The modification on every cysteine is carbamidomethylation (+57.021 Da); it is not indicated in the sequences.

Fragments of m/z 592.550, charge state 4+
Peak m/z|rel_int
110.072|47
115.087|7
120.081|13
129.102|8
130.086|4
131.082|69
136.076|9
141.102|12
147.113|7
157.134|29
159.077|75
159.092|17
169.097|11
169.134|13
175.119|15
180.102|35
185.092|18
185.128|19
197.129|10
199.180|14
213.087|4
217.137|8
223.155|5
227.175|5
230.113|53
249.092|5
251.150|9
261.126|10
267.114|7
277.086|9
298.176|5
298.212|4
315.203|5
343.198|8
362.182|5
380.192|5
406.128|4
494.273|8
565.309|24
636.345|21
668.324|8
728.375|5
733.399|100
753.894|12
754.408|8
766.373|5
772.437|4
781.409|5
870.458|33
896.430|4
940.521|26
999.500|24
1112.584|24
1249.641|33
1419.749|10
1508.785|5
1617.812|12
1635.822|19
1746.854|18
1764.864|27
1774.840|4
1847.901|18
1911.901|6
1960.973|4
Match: SAALLM[+15.9949]EESGLHLEHPAAATFR, probability 0.99
Modifications: oxidation on M6
Elemental formula: C103H163N29O33S
Theoretical neutral mass: 2366.1689 Da
Share of listed intensity explained: 78%
Bond coverage: 17 of 21
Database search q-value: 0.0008
Measured neutral mass: 2366.171 Da
Identified fragments:
y1	175.119
y4	494.273
y5	565.309
y6	636.345
y7	733.399
y8	870.458
y9	999.500
y10	1112.584
y11	1249.641
y13	1419.749
y14²⁺	753.894
y15	1635.822
y16	1764.864
y17	1911.901
b2	159.077
b3	230.113
b4	343.198
y15-H2O	1617.812
y16-H2O	1746.854
y17-CH4SO	1847.901
a2	131.082
a4	315.203
int PA-CO	141.102
int AL-CO	157.134
int PA	169.097
int AL	185.128
int LL-CO	199.180
int LH-CO	223.155
int LL	227.175
int M[+15.9949]E-CO	249.092
int LH	251.150
int LM[+15.9949]	261.126
int M[+15.9949]E	277.086
int ALL	298.212
int HLE-H2O	362.182
int HLE	380.192
int M[+15.9949]EE	406.128
immonium H	110.072
immonium F	120.081

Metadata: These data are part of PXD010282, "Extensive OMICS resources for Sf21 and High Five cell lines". Species in the dataset: Spodoptera frugiperda and Trichoplusia ni. Recorded for this sample: strain: Sf21; material: cells; extract: tryptic peptides, high pH reversed-phase prefractionated; method: MaxQuant Andromeda peak list, HCD FTMS. Digestion was done with trypsin. The peak lists were processed by MaxQuant, which moves fragments of known charge to their 1+ m/z.